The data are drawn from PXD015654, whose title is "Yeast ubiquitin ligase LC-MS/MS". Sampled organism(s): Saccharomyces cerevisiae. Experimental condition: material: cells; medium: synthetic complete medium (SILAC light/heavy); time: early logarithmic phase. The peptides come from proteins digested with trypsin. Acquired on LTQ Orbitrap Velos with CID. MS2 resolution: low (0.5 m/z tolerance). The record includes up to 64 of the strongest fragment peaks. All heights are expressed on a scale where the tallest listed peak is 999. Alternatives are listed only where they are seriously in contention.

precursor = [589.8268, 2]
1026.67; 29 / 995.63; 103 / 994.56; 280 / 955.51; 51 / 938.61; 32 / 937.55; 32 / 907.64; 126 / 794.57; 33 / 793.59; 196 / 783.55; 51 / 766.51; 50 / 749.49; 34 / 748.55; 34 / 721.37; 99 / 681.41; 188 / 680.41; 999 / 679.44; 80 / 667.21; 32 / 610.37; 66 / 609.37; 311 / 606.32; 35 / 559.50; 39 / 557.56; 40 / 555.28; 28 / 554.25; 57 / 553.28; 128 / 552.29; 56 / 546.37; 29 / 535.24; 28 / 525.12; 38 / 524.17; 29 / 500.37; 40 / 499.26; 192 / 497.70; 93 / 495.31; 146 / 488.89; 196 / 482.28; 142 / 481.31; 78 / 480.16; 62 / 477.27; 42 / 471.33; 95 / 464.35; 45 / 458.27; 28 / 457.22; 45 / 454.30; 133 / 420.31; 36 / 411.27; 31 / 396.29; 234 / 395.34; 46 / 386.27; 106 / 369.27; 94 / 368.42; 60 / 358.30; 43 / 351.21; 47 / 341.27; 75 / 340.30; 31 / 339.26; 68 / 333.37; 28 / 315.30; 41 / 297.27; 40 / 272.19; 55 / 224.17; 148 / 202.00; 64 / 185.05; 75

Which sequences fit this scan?
LASNLANVGDAK[Label:13C(6)]
Posterior probability: 99%

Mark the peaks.
y2 (224.17), b3 (272.19), y3 (339.26), a4 (358.30), b4-17 (369.27), b4 (386.27), y4 (396.29), y9^2 (454.30), a5 (471.33), y5-18 (477.27), b5-18 (481.31), b5-17 (482.28), y10-18^2 (488.89), y5 (495.31), y10^2 (497.70), b5 (499.26), b5+i (500.37), b6-18 (552.29), b6-17 (553.28), b6-17+i (554.25), y6 (609.37), y6+i (610.37), y7 (680.41), y7+i (681.41), b8-17 (766.51), b8 (783.55), y8 (793.59), y8+i (794.57), y9 (907.64), b10-18 (937.55), b10 (955.51), y10 (994.56), y10+i (995.63), b11 (1026.67)